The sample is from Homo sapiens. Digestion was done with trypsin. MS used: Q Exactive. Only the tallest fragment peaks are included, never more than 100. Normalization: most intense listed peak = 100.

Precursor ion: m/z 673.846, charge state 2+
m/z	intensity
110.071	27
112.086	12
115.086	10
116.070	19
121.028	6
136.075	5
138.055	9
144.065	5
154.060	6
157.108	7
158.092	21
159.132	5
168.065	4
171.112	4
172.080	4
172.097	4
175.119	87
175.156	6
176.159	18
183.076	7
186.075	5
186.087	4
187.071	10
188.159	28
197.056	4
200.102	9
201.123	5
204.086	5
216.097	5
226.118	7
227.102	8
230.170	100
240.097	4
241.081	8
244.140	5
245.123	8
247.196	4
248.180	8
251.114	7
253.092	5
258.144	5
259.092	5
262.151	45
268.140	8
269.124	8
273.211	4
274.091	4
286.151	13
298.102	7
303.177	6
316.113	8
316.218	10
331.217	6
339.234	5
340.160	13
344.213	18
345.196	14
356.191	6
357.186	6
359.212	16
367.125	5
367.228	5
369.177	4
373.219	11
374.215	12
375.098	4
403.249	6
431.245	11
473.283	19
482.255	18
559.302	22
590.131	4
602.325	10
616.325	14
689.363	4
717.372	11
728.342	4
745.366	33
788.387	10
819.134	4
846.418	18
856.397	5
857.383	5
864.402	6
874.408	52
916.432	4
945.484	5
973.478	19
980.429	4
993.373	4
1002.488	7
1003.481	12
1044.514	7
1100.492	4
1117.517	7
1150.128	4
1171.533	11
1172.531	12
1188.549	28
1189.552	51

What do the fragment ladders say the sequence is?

Since the precursor at m/z 673.846 has charge 2+, its neutral mass is 1345.677 Da.

y series, read from the C-terminus, beginning at water plus a proton (19.018):
y1 175.119: +156.101 = R
y2 303.177: +128.058 = Q
y3 374.215: +71.038 = A
y4 473.283: +99.068 = V
y5 602.325: +129.042 = E
y 788.387: +186.062 = a gap that could be W, or A + D, or E + G
y 1003.481: +215.094 = a gap that could be N + T, or Q + S
Whole peptide (MH+) minus the last y ion: 343.20 = N with the terminal +229.16

b series from the N-terminal end, starting value H+ (1.007):
b1 344.213: +343.206 = N with the terminal +229.16
b2 431.245: +87.032 = S
b3 559.302: +128.057 = Q
b4 616.325: +57.023 = G
b5 745.366: +129.041 = E
b6 874.408: +129.042 = E
b7 973.478: +99.070 = V
b8 1044.514: +71.036 = A
From the last b ion to the whole peptide (MH+, less water): 284.16 = a gap that could be Q + R

The peptide (+229.16)-NSQGEEVAQR is the match, with a theoretical mass of 1345.679 Da.

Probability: 0.99
Labelled peaks:
| m/z | ion |
|---|---|
| 112.086 | imm R-17 |
| 157.108 | y1-18 |
| 158.092 | y1-17 |
| 175.119 | y1 |
| 230.170 | cleaved tag |
| 286.151 | y2-17 |
| 298.102 | internal GEE-18 |
| 303.177 | y2 |
| 316.113 | internal GEE |
| 316.218 | a1 |
| 344.213 | b1 |
| 357.186 | y3-17 |
| 374.215 | y3 |
| 403.249 | a2 |
| 431.245 | b2 |
| 473.283 | y4 |
| 559.302 | b3 |
| 602.325 | y5 |
| 616.325 | b4 |
| 717.372 | a5 |
| 728.342 | b5-17 |
| 745.366 | b5 |
| 788.387 | y7 |
| 846.418 | a6 |
| 856.397 | b6-18 |
| 857.383 | b6-17 |
| 874.408 | b6 |
| 945.484 | a7 |
| 973.478 | b7 |
| 1003.481 | y9 |
| 1044.514 | b8 |